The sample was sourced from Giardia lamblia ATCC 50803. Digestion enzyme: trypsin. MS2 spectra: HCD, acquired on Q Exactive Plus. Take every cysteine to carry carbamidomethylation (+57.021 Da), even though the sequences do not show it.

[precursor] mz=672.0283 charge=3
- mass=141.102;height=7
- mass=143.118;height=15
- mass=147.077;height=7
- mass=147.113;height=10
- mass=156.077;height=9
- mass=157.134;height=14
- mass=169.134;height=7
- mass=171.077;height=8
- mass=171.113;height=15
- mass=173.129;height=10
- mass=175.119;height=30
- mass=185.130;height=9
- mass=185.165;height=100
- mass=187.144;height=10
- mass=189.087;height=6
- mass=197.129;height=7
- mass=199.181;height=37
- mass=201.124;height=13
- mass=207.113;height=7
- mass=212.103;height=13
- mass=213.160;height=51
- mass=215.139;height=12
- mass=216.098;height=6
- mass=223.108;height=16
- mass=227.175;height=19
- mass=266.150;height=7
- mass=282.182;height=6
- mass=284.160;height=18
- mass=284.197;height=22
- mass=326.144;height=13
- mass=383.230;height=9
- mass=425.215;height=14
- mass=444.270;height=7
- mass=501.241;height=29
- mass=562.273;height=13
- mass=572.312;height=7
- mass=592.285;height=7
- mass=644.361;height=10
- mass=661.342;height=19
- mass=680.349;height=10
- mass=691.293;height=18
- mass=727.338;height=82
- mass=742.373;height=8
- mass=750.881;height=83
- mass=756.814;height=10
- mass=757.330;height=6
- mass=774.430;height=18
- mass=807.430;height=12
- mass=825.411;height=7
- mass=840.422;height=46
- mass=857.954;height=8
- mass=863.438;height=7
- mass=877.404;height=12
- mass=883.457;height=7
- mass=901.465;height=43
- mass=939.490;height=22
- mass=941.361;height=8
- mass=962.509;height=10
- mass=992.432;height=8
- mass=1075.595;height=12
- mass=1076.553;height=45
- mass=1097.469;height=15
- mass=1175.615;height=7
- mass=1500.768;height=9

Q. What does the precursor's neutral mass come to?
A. 2013.063 Da, which is the difference m/z − 1.00728 multiplied by 3.

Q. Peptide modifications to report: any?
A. Nope.

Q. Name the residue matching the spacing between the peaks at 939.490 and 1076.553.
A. Measured gap 137.063 versus residue mass 137.059: a match to histidine (H).

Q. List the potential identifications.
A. VLSTLPNNVHVIPEPNDR
Confidence: 0.99
Could also be: none found

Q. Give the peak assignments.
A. {"171.077": "int. ST-H2O", "173.129": "int. LS-CO", "175.119": "y(1)", "185.165": "a(2)", "187.144": "int. TL-CO", "189.087": "int. ST", "197.129": "int. TL-H2O", "201.124": "int. LS", "212.103": "int. PN", "213.160": "b(2)", "215.139": "int. TL", "282.182": "b(3)-H2O", "326.144": "int. PNN", "383.230": "b(4)-H2O", "425.215": "int. PNNV", "501.241": "y(4)", "562.273": "int. PNNVH", "661.342": "int. PNNVHV", "727.338": "y(6)", "742.373": "y(13)-NH3^2", "750.881": "y(13)^2", "807.430": "y(14)^2", "840.422": "y(7)", "857.954": "y(15)^2", "901.465": "y(16)^2", "939.490": "y(8)", "1075.595": "b(10)", "1076.553": "y(9)", "1175.615": "y(10)", "1500.768": "y(13)"}

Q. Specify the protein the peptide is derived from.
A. Serine/threonine protein phosphatase 7 (GL50803_007588, A8BSI3, Giardia intestinalis), residues 58 to 75.